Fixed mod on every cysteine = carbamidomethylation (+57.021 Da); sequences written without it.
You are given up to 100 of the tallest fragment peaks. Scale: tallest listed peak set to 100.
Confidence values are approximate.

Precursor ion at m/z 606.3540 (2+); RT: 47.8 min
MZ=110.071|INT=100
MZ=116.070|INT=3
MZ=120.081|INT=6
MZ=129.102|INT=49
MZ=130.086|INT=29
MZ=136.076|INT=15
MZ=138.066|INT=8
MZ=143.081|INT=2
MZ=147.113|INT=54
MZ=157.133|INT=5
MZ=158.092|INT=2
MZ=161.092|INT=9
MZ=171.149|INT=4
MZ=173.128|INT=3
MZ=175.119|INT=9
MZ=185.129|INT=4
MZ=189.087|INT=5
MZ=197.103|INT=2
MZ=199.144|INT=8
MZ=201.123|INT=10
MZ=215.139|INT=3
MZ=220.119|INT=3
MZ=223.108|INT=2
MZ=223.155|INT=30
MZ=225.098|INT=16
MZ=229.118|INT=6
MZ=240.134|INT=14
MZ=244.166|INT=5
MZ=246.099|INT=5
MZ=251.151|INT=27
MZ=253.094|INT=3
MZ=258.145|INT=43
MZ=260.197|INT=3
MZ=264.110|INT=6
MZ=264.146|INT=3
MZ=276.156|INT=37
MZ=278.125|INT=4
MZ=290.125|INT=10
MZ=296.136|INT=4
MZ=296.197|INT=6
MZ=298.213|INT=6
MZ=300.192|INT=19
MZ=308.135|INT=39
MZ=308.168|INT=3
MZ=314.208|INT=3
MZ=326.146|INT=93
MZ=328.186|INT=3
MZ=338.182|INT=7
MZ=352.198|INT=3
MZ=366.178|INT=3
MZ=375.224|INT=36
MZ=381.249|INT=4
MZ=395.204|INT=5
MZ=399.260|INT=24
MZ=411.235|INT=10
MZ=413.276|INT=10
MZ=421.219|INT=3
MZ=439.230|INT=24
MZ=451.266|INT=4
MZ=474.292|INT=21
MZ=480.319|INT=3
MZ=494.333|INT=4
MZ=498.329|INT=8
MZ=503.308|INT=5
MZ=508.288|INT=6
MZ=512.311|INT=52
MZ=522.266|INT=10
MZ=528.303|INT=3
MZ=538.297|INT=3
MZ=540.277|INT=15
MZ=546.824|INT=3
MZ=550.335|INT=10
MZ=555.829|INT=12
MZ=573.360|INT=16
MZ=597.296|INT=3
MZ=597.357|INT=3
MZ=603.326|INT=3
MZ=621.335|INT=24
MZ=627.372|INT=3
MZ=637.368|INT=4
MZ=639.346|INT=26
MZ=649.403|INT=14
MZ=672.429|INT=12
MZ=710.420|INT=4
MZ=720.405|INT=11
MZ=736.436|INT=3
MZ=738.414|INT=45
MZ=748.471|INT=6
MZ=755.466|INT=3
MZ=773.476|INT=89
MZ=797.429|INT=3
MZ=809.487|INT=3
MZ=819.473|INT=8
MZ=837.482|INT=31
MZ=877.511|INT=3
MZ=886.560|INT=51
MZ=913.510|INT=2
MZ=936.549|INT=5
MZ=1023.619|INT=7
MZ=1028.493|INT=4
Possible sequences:
#1 TSHITVVVVEK, 99%
Modifications: none
Chemical formula: C54H94N14O17
Calculated monoisotopic mass: 1210.6921 Da
Precursor mass error: +1.1 ppm
Intensity explained: 84%
Backbone bonds with an ion: 10 of 10
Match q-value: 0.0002
Peak annotations: 147.113 = y_1; 276.156 = y_2; 375.224 = y_3; 474.292 = y_4; 573.360 = y_5; 672.429 = y_6; 773.476 = y_7; 886.560 = y_8; 1023.619 = y_9; 512.311 = y_9++; 555.829 = y_10++; 189.087 = b_2; 326.146 = b_3; 439.230 = b_4; 540.277 = b_5; 639.346 = b_6; 738.414 = b_7; 837.482 = b_8; 936.549 = b_9; 129.102 = y_1-H2O; 130.086 = y_1-NH3; 258.145 = y_2-H2O; 755.466 = y_7-H2O; 503.308 = y_9-H2O++; 546.824 = y_10-H2O++; 308.135 = b_3-H2O; 421.219 = b_4-H2O; 522.266 = b_5-H2O; 621.335 = b_6-H2O; 720.405 = b_7-H2O; 819.473 = b_8-H2O; 161.092 = a_2; 411.235 = a_4; 710.420 = a_7; 809.487 = a_8; 171.149 = int VV-CO; 173.128 = int TV-CO; 197.103 = int SH-CO; 199.144 = int VV; 201.123 = int TV; 215.139 = int IT; 223.155 = int HI-CO; 225.098 = int SH; 229.118 = int VE; 251.151 = int HI; 296.197 = int ITV-H2O; 298.213 = int VVV; 300.192 = int TVV; 314.208 = int ITV; 328.186 = int VVE; 338.182 = int SHI; 352.198 = int HIT; 399.260 = int TVVV; 413.276 = int ITVV; 451.266 = int HITV; 110.071 = H immonium

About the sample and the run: The digesting enzyme was trypsin. Spectra were recorded on Orbitrap Exploris 480 using HCD fragmentation.